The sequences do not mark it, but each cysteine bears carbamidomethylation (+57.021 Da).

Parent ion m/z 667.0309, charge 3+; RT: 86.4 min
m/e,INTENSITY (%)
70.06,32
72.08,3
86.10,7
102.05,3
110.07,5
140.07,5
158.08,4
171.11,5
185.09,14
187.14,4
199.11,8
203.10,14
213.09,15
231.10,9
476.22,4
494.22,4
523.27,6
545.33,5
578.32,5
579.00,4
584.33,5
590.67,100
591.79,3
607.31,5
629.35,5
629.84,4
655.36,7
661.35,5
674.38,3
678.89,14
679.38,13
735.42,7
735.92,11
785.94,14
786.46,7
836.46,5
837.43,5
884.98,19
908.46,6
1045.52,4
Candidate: ETPTTIVVLHAYEGVLTR
Est. probability: 90%
Molecular formula: C90H147N23O28
Monoisotopic mass: 1998.0786 Da
Precursor mass error: -3.9 ppm
Intensity explained: 51%
Measured neutral mass: 1998.071 Da
Ion assignments:
545.33  y5+
674.38  y6+
837.43  y7+
908.46  y8+
1045.52  y9+
523.27  y9++
629.35  y11++
678.89  y12++
735.42  y13++
785.94  y14++
836.46  y15++
884.98  y16++
231.10  b2+
213.09  b2-H2O+
102.05  a1+
203.10  a2+
661.35  precursor-NH3+++
171.11  int(TP-CO)
199.11  int(TP)
70.06  P immonium
72.08  V immonium
110.07  H immonium
735.92  y13++ isotope

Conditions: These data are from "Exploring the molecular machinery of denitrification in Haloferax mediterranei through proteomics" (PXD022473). This sample is of Haloferax mediterranei ATCC 33500 origin. The sample was digested using trypsin. Fragmentation type: CID.